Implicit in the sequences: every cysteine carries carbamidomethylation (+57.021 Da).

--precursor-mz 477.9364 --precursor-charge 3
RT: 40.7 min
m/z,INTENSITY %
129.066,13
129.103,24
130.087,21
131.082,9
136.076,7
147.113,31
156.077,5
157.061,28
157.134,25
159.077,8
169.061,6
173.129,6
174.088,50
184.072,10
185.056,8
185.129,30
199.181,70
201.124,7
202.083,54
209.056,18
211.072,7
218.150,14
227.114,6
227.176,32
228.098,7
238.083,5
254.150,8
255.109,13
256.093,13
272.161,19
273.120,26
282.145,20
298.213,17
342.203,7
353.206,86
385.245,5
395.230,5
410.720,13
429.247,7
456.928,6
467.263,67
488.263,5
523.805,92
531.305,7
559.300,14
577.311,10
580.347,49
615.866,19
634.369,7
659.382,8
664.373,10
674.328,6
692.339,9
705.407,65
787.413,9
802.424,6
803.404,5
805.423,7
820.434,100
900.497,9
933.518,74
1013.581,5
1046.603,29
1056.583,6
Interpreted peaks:
y1 147.113
y2 218.150
y5 634.369
y6 705.407
y6(2+) 353.206
y7 820.434
y7(2+) 410.720
y8 933.518
y8(2+) 467.263
y9 1046.603
y9(2+) 523.805
y10(2+) 580.347
y11(2+) 615.866
y12(2+) 659.382
b2 202.083
b3 273.120
y1-H2O 129.103
y1-NH3 130.087
y2-NH3 201.124
y7-H2O 802.424
y7-NH3 803.404
b2-H2O 184.072
b2-NH3 185.056
b3-H2O 255.109
b3-NH3 256.093
a2 174.088
internal SA-CO 131.082
internal AL-CO 157.134
internal SA 159.077
internal AL 185.129
internal LL-CO 199.181
internal LL 227.176
internal SAL-H2O 254.150
internal SAL 272.161
internal ALL 298.213
internal LID 342.203
internal SALL 385.245
internal ARPY 488.263
imm Y 136.076
Peptide: NSALLIDARPYAK [99%]
Chemical formula: C64H106N18O19; Calculated mass: 1430.7882 Da; Precursor mass error: -0.6 ppm; Bonds covered: 10 of 12; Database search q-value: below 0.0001; Measured neutral mass: 1430.787 Da; Residues whose order the peaks leave open: R9-Y11

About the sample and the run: Species in the dataset: Sulfurospirillum multivorans and Sulfurospirillum cavolei NBRC 109482. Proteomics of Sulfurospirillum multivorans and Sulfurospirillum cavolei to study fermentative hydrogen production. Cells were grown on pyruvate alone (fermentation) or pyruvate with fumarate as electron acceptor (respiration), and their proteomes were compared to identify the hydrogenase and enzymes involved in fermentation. Sample details: material: cells; extract: crude extract, short SDS gel cleanup. Protease used: trypsin. Acquisition: HCD on Orbitrap Fusion.